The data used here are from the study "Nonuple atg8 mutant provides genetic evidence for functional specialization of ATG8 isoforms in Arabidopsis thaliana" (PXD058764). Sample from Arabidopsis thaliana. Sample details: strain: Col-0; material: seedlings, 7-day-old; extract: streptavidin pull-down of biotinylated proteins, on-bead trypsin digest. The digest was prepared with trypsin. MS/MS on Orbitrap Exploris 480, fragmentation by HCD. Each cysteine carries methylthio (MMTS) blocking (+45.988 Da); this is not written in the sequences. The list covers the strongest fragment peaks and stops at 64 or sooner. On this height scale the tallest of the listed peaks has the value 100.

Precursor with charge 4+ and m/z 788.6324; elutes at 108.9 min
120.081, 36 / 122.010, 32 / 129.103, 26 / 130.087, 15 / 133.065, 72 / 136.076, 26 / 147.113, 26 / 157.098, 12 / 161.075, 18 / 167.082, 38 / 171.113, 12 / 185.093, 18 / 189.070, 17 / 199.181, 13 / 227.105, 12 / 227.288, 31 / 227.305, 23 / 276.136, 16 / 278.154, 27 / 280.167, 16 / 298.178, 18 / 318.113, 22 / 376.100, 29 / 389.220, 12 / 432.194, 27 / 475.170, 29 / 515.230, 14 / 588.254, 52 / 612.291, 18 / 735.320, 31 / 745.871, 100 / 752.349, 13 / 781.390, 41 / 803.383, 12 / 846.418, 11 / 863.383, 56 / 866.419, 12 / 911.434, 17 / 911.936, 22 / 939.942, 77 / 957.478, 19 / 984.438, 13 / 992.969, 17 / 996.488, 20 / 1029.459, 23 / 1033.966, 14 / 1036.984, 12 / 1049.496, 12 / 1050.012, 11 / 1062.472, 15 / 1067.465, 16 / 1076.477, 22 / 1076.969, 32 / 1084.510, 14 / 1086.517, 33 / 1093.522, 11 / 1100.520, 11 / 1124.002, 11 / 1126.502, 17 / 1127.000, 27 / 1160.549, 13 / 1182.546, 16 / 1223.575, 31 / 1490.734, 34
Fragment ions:
147.113: y1
278.154: y2
957.478: y8
1086.517: y9
1223.575: y10
612.291: y10(2+)
1490.734: y13
745.871: y13(2+)
781.390: y14(2+)
911.434: y16(2+)
939.942: y17(2+)
996.488: y18(2+)
376.100: b3
475.170: b4
588.254: b5
735.320: b6
863.383: b7
1160.549: b10
129.103: y1-18
130.087: y1-17
1029.459: b9-18
122.010: a1
157.098: internal PS-28
161.075: internal GM-28
167.082: internal PS-18
171.113: internal IG
185.093: internal PS
189.070: internal GM
227.105: internal PE
276.136: internal FQ
280.167: internal PSL-18
298.178: internal PSL
318.113: internal GME
389.220: internal LFQ
120.081: F immonium
136.076: Y immonium
911.936: y16(2+) M+1
Putative peptide: CPEVLFQPSLIGMEAPGIHETTYNSIMK, probability 99%
Modifications: only the fixed ones
Elemental formula: C139H219N33O42S4
Monoisotopic mass: 3150.4898 Da
Precursor mass error: +3.4 ppm
Explained intensity: 68%
Backbone bonds with an ion: 15 of 27
Organism: Arabidopsis thaliana
Observed mass: 3150.500 Da